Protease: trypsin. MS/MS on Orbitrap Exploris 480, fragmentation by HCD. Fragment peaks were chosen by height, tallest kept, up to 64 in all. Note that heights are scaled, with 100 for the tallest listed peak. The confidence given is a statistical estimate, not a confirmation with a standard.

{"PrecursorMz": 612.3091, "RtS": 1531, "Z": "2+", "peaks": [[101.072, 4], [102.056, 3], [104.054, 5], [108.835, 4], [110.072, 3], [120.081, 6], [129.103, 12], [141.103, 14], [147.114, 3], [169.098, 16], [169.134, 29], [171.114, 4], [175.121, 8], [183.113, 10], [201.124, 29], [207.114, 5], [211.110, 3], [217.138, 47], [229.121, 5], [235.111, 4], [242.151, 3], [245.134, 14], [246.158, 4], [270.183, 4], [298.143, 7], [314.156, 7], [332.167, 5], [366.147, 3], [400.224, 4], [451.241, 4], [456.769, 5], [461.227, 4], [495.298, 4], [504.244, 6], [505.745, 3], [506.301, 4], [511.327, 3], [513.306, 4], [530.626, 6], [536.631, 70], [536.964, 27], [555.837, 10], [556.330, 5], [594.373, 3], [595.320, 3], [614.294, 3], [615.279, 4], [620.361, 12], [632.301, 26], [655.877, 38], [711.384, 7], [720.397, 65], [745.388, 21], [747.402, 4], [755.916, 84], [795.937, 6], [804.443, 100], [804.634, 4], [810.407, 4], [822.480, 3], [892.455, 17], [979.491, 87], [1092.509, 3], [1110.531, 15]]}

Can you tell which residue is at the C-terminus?
Arginine, symbol R.

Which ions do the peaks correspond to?
y1	175.121
y2	246.158
y4	504.244
y5	632.301
y6	745.388
y7	892.455
y8	979.491
y9	1110.531
b2	245.134
b3	332.167
y5-H2O	614.294
y5-NH3	615.279
y9-H2O	1092.509
b3-H2O	314.156
b4-H2O	461.227
a2	217.138
immonium Q	101.072
immonium E	102.056
immonium M	104.054
immonium F	120.081

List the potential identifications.
IMSFIQEEAR, 99%

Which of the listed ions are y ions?
y1, y2, y4, y5, y6, y7, y8 and y9.